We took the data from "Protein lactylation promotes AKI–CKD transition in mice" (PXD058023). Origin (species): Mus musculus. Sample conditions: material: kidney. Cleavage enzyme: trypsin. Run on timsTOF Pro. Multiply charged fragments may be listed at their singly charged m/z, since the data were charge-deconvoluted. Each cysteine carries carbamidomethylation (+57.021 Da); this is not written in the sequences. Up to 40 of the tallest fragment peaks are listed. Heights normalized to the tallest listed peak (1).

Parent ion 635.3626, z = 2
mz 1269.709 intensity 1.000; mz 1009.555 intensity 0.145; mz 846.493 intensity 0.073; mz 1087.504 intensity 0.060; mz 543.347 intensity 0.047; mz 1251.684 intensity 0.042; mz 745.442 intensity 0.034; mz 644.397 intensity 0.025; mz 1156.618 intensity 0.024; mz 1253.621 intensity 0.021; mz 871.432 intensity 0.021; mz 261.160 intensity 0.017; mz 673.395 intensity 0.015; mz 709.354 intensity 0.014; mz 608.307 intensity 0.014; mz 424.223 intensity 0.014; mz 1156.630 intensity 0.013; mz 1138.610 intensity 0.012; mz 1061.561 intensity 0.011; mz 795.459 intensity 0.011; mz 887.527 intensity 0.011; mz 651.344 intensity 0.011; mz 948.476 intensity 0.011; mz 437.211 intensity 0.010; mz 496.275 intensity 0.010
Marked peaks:
543.347: y4
644.397: y5 +T
745.442: y6 +T
846.493: y7 +T
1009.555: y8 +Y
1156.630: y9 +F
261.160: b2 +IF
424.223: b3 +Y
496.275: y8-18^2
1138.610: y9-18
608.307: b5-18
709.354: b6-18
1269.709: precursor
Proposed sequence: IFYTTTPVK(lac)K
Match probability: 90%
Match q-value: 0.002; Protein: Endoribonuclease LACTB2 (Lactb2, Q99KR3); Protein's organism: Mus musculus